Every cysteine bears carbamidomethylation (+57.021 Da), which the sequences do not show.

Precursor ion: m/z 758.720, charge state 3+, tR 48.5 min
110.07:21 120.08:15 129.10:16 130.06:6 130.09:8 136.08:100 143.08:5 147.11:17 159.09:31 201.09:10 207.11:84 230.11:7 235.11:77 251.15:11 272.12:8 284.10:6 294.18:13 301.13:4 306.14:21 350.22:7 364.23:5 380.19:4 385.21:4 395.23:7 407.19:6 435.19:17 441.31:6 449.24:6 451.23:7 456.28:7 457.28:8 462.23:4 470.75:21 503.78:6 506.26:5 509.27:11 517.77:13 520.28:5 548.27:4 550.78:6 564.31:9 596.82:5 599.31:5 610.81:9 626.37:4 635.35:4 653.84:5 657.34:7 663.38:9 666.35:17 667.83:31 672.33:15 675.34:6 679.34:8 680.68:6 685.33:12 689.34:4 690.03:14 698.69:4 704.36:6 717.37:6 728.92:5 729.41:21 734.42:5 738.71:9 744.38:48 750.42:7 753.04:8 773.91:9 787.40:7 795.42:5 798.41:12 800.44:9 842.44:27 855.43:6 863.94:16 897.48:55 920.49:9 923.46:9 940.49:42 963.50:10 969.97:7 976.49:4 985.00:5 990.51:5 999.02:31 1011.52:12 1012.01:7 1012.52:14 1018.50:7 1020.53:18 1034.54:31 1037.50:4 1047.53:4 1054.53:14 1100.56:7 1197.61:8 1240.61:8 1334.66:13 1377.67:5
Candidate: YAAELHLVHWNPK[Carbamyl]YNTFK (prob. 99%)
Molecular formula: C108H152N28O27 | Calculated monoisotopic mass: 2273.1382 Da | Source protein: Carbonic anhydrase 3 (CA3, P07451) | Location: 114-131 | Organism: Homo sapiens | Observed mass: 2273.138 Da | Stretches of unproven order: P12-K13
Interpreted peaks: 147.11 (y1) | 294.18 (y2) | 395.23 (y3) | 509.27 (y4) | 672.33 (y5) | 940.49 (y7) | 470.75 (y7++) | 1054.53 (y8) | 1240.61 (y9) | 1377.67 (y10) | 689.34 (y10++) | 795.42 (y12++) | 863.94 (y13++) | 920.49 (y14++) | 985.00 (y15++) | 1020.53 (y16++) | 680.68 (y16+++) | 704.36 (y17+++) | 235.11 (b2) | 306.14 (b3) | 435.19 (b4) | 548.27 (b5) | 685.33 (b6) | 798.41 (b7) | 897.48 (b8) | 449.24 (b8++) | 1034.54 (b9) | 517.77 (b9++) | 610.81 (b10++) | 1334.66 (b11) | 667.83 (b11++) | 129.10 (y1-H2O) | 130.09 (y1-NH3) | 923.46 (y7-NH3) | 462.23 (y7-NH3++) | 1037.50 (y8-NH3) | 855.43 (y13-NH3++) | 976.49 (y15-NH3++) | 1011.52 (y16-H2O++) | 1012.01 (y16-NH3++) | 1047.53 (y17-NH3++) | 207.11 (a2) | 407.19 (a4) | 520.28 (a5) | 657.34 (a6) | 753.04 (precursor-NH3+++) | 143.08 (int. AA) | 201.09 (int. AE) | 251.15 (int. LH) | 272.12 (int. AAE) | 301.13 (int. WN) | 350.22 (int. HLV) | 364.23 (int. LHL) | 380.19 (int. ELH) | 385.21 (int. AAEL) | 451.23 (int. AELH) | 110.07 (immonium H) | 120.08 (immonium F) | 136.08 (immonium Y) | 159.09 (immonium W) | 1012.52 (y16-NH3++ M+1)

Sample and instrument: Sampled organism(s): Homo sapiens. Digestion: trypsin. Which fragmentation method? HCD.